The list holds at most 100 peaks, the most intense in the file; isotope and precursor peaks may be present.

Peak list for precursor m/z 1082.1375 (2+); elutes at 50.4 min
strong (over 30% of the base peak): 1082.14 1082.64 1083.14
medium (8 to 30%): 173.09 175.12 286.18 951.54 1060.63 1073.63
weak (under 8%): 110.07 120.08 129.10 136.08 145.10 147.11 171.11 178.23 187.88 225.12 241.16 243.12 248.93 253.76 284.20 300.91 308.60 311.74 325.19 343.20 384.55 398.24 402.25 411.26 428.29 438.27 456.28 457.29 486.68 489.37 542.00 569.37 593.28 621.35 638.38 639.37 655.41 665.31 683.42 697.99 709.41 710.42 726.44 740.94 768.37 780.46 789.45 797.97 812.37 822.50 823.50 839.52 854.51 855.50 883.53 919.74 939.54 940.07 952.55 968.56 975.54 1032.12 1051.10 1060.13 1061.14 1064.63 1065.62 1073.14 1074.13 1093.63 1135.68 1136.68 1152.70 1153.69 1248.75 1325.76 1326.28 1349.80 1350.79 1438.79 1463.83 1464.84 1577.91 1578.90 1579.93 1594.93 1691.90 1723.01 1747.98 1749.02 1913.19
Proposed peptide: TALLGLNNTLAIELAPRNIR, firm, 99%
Formula: C95H167N29O28
Monoisotopic mass: 2162.2535 Da
Residues the ladder does not order: T1-A2, L4-G5, N8-L10, A11-I12, P16-R17, N18-I19
Fragment assignments: 175.12: y1; 402.25: y3; 655.41: y5; 726.44: y6; 839.52: y7; 968.56: y8; 1152.70: y10; 740.94: y13^2+; 1594.93: y14; 797.97: y14^2+; 854.51: y15^2+; 939.54: y17^2+; 173.09: b2; 286.18: b3; 456.28: b5; 569.37: b6; 683.42: b7; 638.38: y5-NH3; 709.41: y6-NH3; 822.50: y7-NH3; 951.54: y8-NH3; 1135.68: y10-NH3; 1248.75: y11-NH3; 1349.80: y12-NH3; 1463.83: y13-NH3; 1577.91: y14-NH3; 789.45: y14-NH3^2+; 1747.98: y16-NH3; 438.27: b5-H2O; 1064.63: b11-H2O; 145.10: a2; 428.29: a5; 1073.14: prec-H2O^2+; 1073.63: prec-NH3^2+; 1082.14: prec^2+; 171.11: int(LG); 284.20: int(LLG); 398.24: int(LGLN); 710.42: y6-NH3 iso1; 823.50: y7-NH3 iso1; 952.55: y8-NH3 iso1; 1074.13: prec-NH3^2+ iso1; 1082.64: prec^2+ iso1; 1083.14: prec^2+ iso2; 1136.68: y10-NH3 iso1; 1350.79: y12-NH3 iso1; 1464.84: y13-NH3 iso1

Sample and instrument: Fragmentation was carried out by HCD. The peptides are synthetic standards.